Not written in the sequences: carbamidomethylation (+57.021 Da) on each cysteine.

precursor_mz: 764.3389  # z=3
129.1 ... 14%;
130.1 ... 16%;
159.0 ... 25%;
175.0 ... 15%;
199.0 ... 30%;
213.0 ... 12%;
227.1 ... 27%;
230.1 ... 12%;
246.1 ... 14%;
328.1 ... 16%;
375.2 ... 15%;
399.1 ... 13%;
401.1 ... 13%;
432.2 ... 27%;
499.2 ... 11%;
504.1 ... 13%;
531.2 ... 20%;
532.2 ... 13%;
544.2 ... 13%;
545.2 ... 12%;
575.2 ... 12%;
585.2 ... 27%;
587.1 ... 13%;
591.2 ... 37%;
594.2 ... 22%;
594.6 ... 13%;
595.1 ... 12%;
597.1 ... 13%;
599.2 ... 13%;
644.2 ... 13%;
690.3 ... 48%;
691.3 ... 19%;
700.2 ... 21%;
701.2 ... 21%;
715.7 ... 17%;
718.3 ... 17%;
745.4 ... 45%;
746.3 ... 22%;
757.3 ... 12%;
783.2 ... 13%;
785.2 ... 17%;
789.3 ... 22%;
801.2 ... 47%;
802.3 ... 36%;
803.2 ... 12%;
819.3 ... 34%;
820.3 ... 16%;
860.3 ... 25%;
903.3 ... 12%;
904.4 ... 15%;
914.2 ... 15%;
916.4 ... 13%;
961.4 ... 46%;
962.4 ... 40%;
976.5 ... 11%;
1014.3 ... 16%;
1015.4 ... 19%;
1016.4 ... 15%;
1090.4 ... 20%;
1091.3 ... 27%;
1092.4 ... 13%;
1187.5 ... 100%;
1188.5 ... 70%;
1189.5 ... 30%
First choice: KEDNEWPDWGMNVVSENNK, probability 0.99
PTMs: none
Error: -0.5 ppm
Share of listed intensity explained: 26%
Bonds covered: 9 of 18
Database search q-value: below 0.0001
From protein: Peptidase M61 (Tery_1038, Q117B4)
Position in protein: 481-499
Protein's organism: Trichodesmium erythraeum
Order taken from the database: K1-W6, P7-D8, G10-M11, N17-K19
Ion assignments: 375.2 y3; 504.1 y4; 591.2 y5; 690.3 y6; 789.3 y7; 903.3 y8; 1091.3 y10; 745.4 y13 2+; 1014.3 b8; 801.2 b13 2+; 785.2 b6-NH3; 230.1 a2; 159.0 immonium W; 691.3 y6 isotope; 1092.4 y10 isotope

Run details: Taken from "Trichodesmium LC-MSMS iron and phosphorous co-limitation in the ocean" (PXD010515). The sample is from Trichodesmium erythraeum IMS101. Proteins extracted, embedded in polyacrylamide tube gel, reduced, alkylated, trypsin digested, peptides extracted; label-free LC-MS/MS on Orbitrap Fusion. Recorded for this sample: strain: IMS101. Protein cleavage by trypsin. MS instrument: Orbitrap Fusion. The fragment scans are low resolution (about ±0.5 m/z).